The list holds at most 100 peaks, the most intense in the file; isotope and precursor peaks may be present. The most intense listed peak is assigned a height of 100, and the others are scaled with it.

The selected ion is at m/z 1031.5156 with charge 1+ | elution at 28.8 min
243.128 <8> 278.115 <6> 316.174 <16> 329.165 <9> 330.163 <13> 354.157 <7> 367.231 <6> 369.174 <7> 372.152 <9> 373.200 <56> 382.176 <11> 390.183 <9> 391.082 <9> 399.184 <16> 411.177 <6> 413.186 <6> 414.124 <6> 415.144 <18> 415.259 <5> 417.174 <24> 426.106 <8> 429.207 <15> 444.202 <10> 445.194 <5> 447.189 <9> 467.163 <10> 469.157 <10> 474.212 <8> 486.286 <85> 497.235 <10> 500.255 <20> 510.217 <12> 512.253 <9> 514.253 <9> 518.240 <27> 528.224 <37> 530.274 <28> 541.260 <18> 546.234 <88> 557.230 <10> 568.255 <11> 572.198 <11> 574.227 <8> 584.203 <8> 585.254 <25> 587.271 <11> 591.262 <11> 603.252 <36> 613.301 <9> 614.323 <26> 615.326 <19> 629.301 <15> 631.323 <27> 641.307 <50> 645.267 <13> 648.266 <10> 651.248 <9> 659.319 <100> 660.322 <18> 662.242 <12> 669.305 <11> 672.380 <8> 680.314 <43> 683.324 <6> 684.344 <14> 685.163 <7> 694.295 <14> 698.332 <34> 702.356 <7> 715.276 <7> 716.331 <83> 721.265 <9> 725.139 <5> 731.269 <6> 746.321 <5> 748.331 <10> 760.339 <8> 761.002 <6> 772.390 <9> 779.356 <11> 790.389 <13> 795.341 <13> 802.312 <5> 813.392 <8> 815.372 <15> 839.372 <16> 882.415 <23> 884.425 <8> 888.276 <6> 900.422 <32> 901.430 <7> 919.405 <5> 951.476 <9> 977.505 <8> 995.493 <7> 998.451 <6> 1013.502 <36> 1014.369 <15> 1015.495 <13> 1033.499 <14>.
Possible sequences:
1) IESSEIGPSL (prob. 0.99)
Mods: none
Formula: C44H74N10O18
Calculated mass: 1030.5183 Da
Precursor mass error: -9.6 ppm
Intensity explained: 45%
Cleavages seen: 7 of 9
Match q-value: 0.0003
Observed mass: 1030.508 Da
Order not fixed by the main ion series: I1-E2, S4-E5
Peak identities: y4 at 373.200, y5 at 486.286, y7 at 702.356, b2 at 243.128, b3 at 330.163, b5 at 546.234, b6 at 659.319, b7 at 716.331, b8 at 813.392, b9 at 900.422, y7-H2O at 684.344, b5-H2O at 528.224, b6-H2O at 641.307, b7-H2O at 698.332, b9-H2O at 882.415, a5 at 518.240, a6 at 631.323, parent-H2O at 1013.502, b6 isotope at 660.322, b9 isotope at 901.430

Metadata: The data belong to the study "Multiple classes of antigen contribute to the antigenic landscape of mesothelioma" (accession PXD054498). Source organism: Homo sapiens. Recorded for this sample: material: pleural effusion cells; clinical group: epithelioid malignant pleural mesothelioma; extract: HLA class I peptides (W6/32 immunoprecipitation). Digestion: none; peptides measured without protease treatment. Instrument = Bruker Daltonics timsTOF series.